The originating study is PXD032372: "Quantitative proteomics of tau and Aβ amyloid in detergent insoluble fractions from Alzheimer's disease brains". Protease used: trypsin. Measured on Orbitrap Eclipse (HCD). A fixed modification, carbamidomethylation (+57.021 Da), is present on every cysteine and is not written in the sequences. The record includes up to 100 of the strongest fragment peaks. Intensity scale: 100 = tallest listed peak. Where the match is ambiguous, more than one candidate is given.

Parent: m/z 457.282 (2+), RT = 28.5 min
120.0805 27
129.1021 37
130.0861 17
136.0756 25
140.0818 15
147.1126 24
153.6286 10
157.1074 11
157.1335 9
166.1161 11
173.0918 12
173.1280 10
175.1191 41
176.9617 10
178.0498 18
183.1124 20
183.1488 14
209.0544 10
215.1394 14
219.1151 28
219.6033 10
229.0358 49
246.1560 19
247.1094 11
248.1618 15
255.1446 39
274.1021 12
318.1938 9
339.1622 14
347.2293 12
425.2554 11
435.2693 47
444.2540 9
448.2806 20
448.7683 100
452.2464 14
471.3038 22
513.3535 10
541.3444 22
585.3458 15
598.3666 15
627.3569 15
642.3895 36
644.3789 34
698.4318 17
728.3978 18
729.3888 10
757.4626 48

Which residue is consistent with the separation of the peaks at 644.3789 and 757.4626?
Spacing 113.0837 -> leucine or isoleucine (L/I), residue mass 113.0841.

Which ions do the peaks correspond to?
- 175.12: y1 +R
- 444.25: y4 +ATP
- 644.38: y6 +SL
- 757.46: y7 +I
- 541.34: b5
- 642.39: b6 +T
- 157.11: y1-H2O
- 255.14: y2-NH3
- 627.36: y6-NH3
- 513.35: a5
- 448.28: precursor-H2O(2+)
- 448.77: precursor-NH3(2+)

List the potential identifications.
1. RISLATPR (almost certain)

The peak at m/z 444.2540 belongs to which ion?
Peak m/z 444.2540 -> y4: the last 4 residues (ATPR), charge 1+.